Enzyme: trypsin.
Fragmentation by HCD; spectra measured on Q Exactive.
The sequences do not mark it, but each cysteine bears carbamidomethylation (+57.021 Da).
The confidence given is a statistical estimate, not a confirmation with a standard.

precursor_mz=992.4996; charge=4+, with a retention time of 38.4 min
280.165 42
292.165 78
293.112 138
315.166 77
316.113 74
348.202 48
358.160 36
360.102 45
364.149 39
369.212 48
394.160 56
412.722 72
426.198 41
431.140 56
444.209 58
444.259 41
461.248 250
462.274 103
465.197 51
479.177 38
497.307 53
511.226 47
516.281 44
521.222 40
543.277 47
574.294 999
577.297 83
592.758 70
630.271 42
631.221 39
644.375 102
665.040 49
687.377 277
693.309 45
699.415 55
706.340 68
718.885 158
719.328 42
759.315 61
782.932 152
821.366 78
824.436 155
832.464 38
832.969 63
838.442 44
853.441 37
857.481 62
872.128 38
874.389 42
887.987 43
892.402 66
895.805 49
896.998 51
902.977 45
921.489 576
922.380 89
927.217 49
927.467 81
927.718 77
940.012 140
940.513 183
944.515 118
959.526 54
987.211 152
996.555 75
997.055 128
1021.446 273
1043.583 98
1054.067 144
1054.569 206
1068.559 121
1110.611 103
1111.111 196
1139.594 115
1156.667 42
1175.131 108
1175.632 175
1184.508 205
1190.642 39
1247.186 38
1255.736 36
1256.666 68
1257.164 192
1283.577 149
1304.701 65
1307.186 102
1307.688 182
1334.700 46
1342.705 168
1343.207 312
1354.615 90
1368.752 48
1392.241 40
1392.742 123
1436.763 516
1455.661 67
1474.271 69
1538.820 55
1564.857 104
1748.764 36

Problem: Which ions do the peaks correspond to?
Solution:
574.294 y5
687.377 y6 +L
824.436 y7 +H
412.722 y7(2+)
921.489 y8 +P
461.248 y8(2+)
1068.559 y9 +F
1139.594 y10 +A
1436.763 y13 +PTV
718.885 y13(2+)
1564.857 y14 +K
782.932 y14(2+)
832.464 y15(2+) +V
940.012 y17(2+) +SQ
996.555 y18(2+) +L
1054.067 y19(2+) +D
1110.611 y20(2+) +I
1175.131 y21(2+) +E
1256.666 y22(2+) +Y
1307.186 y23(2+) +T
1342.705 y24(2+) +A
1392.241 y25(2+) +V
462.274 b4
577.297 b5 +D
706.340 b6 +E
821.366 b7 +D
892.402 b8 +A
1021.446 b9 +E
511.226 b9(2+)
1184.508 b10 +Y
592.758 b10(2+)
1283.577 b11 +V
1354.615 b12 +A
1455.661 b13 +T
874.389 b15(2+) +YE
887.987 y16-NH3(2+)
444.259 b4-H2O
719.328 b13-H2O(2+)
292.165 internal-YK
293.112 internal-EY
315.166 internal-KAD
316.113 internal-ADE
348.202 internal-PHL
358.160 internal-EID
360.102 internal-DED
364.149 internal-AEY
369.212 internal-PTVA
394.160 internal-TYE
431.140 internal-ADED
444.209 internal-KADE
465.197 internal-ATYE
479.177 internal-DAEY
516.281 internal-PTVAF
521.222 internal-YEID
832.969 y15(2+) M+1
940.513 y17(2+) M+1
997.055 y18(2+) M+1
1054.569 y19(2+) M+1
1111.111 y20(2+) M+1
1175.632 y21(2+) M+1
1257.164 y22(2+) M+1
1307.688 y23(2+) M+1
1343.207 y24(2+) M+1
1392.742 y25(2+) M+1

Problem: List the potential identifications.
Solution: VYKADEDAEYVATYEIDLSQVKPTVAFPHLPSNTR
Assignment confidence: 99%
Alternative assignments: n/a

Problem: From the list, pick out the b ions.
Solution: b4, b5, b6, b7, b8, b9, b10, b11, b12, b13 and b15.